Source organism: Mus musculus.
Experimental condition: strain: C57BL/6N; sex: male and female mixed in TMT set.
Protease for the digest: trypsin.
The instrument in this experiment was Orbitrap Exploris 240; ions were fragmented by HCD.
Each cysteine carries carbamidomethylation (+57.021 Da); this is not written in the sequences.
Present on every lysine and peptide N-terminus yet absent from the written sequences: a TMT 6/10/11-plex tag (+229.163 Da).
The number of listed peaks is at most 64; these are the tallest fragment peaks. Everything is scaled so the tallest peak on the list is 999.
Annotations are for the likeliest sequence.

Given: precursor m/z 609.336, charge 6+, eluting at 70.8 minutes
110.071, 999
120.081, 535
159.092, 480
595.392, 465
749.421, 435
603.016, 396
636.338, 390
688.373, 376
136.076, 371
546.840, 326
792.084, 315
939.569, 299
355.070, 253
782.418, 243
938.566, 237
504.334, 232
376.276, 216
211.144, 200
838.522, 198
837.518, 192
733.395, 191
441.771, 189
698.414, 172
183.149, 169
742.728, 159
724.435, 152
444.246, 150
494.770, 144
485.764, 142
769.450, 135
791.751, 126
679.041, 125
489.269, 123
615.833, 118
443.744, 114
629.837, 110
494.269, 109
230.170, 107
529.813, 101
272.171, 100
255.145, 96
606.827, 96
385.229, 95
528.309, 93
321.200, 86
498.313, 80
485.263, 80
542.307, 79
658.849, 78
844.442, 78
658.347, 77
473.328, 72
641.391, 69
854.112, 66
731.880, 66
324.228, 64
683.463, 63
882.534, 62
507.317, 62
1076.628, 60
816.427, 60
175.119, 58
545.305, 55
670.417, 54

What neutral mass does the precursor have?
The calculation (m/z − 1.00728) × 6 returns 3649.972 Da.

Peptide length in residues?
It has 27 residues.

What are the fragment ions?
376.276 → y(1)
504.334 → y(2)
641.391 → y(3)
321.200 → y(3)^2
698.414 → y(4)
769.450 → y(5)
385.229 → y(5)^2
882.534 → y(6)
441.771 → y(6)^2
498.313 → y(7)^2
546.840 → y(8)^2
629.837 → b(9)^2
658.347 → b(10)^2
731.880 → b(11)^2
688.373 → b(16)^3
742.728 → b(17)^3
791.751 → b(18)^3
183.149 → PI-CO internal
211.144 → PI internal
324.228 → PLL internal
110.071 → imm H
120.081 → imm F
136.076 → imm Y
159.092 → imm W
230.170 → cleaved tag
658.849 → b(10)^2 isotope
792.084 → b(18)^3 isotope

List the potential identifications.
AVMEALREEGFPIRPHYFWPLLAGHQK
P(correct): 99%